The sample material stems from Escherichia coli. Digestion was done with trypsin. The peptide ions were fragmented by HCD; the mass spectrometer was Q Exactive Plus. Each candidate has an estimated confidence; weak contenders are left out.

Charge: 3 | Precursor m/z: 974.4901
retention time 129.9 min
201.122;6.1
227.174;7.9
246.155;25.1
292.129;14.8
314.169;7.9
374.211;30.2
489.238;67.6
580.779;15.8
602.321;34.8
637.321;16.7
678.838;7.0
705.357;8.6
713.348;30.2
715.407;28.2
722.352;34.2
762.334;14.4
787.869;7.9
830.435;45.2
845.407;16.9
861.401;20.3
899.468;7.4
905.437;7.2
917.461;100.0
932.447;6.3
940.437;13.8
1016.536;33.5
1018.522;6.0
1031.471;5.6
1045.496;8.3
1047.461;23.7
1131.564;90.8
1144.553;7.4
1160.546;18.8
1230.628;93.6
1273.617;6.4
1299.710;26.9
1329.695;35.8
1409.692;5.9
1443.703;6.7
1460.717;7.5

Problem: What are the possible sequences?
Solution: VLDDTM[Oxidation]AVADILTSMVVDVSDLLDQAR
Confidence: 0.99
Close rivals: n/a

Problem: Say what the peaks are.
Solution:
m/z 246.155: y2 +AR
m/z 374.211: y3 +Q
m/z 489.238: y4 +D
m/z 602.321: y5 +L
m/z 715.407: y6 +L
m/z 830.435: y7 +D
m/z 917.461: y8 +S
m/z 1016.536: y9 +V
m/z 1131.564: y10 +D
m/z 1230.628: y11 +V
m/z 1329.695: y12 +V
m/z 1460.717: y13 +M
m/z 762.334: b7
m/z 861.401: b8 +V
m/z 932.447: b9 +A
m/z 1047.461: b10 +D
m/z 1160.546: b11 +I
m/z 1273.617: b12 +L
m/z 899.468: y8-H2O
m/z 722.352: y13-NH3^2+
m/z 1443.703: b14-H2O
m/z 227.174: int(IL)
m/z 314.169: int(VVD)

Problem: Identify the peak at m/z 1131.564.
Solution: It is y10 at m/z 1131.564: the last 10 residues (DVSDLLDQAR), charge 1+.

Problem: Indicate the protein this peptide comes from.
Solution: Adenylosuccinate synthetase (purA, P0A7D6), residues 187 to 213.

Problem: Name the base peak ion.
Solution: The peak at m/z 917.461 is the ion y8, which here means the last 8 residues (SDLLDQAR), charge 1+.